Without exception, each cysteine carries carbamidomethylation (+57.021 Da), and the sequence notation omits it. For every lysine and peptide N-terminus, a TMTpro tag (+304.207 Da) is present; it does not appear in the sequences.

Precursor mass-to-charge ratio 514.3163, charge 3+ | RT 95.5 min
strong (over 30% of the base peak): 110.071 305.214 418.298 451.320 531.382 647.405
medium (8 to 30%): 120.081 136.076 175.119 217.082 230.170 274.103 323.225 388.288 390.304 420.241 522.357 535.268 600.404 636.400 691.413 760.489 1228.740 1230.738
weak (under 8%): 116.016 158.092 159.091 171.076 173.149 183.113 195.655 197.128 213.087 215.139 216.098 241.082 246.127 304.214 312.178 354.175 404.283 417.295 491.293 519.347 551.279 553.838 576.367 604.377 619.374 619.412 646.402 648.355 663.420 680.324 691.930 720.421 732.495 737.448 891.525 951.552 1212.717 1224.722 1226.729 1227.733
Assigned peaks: 451.320 y1 +K; 522.357 y2 +A; 636.400 y3 +N; 737.448 y4 +T; 418.298 b1 +I; 531.382 b2 +I; 691.413 b3 +C; 619.374 y3-NH3; 720.421 y4-NH3; 390.304 a1; 663.420 a3; 305.214 cleaved tag
Candidate: IICITNAK
Confidence: confident
Alternatives: none close
Error: -2.1 ppm | From protein: Integrator complex subunit 13 (INTS13, Q9NVM9) | Protein positions: 160-167 | Species: Homo sapiens | Order taken from the database: none

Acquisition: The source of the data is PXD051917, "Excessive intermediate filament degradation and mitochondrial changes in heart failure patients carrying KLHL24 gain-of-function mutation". Source organism: Homo sapiens. The protease here was trypsin. Acquisition: HCD on Orbitrap Exploris 480.